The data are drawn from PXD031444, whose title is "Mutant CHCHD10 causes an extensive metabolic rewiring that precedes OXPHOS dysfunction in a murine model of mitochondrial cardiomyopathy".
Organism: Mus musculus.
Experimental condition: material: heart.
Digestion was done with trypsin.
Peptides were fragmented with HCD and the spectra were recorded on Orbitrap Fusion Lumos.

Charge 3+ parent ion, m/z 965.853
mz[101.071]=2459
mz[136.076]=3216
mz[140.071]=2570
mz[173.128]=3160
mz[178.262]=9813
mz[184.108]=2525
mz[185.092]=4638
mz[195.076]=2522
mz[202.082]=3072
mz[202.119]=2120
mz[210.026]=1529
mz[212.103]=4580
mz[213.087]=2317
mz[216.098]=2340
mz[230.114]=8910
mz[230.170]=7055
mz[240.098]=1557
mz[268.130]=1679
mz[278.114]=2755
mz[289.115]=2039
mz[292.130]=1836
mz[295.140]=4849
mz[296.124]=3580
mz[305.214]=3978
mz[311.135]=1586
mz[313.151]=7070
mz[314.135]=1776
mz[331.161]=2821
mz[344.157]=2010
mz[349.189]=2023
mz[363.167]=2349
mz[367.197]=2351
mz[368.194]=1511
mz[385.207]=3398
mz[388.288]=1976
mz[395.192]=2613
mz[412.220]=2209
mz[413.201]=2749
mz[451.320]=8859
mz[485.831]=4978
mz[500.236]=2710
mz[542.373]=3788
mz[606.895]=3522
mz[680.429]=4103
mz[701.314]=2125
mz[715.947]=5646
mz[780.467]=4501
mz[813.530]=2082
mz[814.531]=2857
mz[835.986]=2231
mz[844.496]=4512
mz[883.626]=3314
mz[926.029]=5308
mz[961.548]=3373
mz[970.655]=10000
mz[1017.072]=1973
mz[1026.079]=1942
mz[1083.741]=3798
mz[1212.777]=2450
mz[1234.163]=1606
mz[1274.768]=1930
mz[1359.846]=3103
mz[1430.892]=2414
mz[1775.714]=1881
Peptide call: QTTVSNSQQAYQEAFEISK[TMTpro]K[TMTpro], probability 0.99
Modified residues: a TMTpro tag on K19 and a TMTpro tag on K20; Calculated monoisotopic mass: 2894.5271 Da; Matched intensity: 65%; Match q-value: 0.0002; Protein: 14-3-3 protein beta/alpha (Ywhab, Q9CQV8); Protein positions: 141-160; Protein's organism: Mus musculus; Measured neutral mass: 2894.537 Da; Order not fixed by the main ion series: Q1-T2, V4-Q9
Identified fragments: 101.071 [a1]; 136.076 [imm. Y]; 202.082 [SN internal]; 202.119 [a2]; 212.103 [b2-H2O]; 213.087 [b2-NH3]; 216.098 [SQ internal]; 230.114 [b2]; 289.115 [SNS internal]; 292.130 [YQ internal]; 305.214 [intact tag]; 313.151 [b3-H2O]; 314.135 [b3-NH3]; 331.161 [b3]; 344.157 [SQQ internal]; 363.167 [QAY internal]; 412.220 [b4-H2O]; 413.201 [b4-NH3]; 451.320 [y1]; 485.831 [y3^2]; 500.236 [b5-NH3]; 542.373 [y4^2]; 606.895 [y5^2]; 680.429 [y6^2]; 701.314 [b7-NH3]; 715.947 [y7^2]; 780.467 [y8^2]; 835.986 [y9-NH3^2]; 844.496 [y9^2]; 883.626 [y2]; 926.029 [y10^2]; 961.548 [y11^2]; 970.655 [y3]; 1017.072 [y12-NH3^2]; 1083.741 [y4]; 1212.777 [y5]; 1359.846 [y6]; 1430.892 [y7]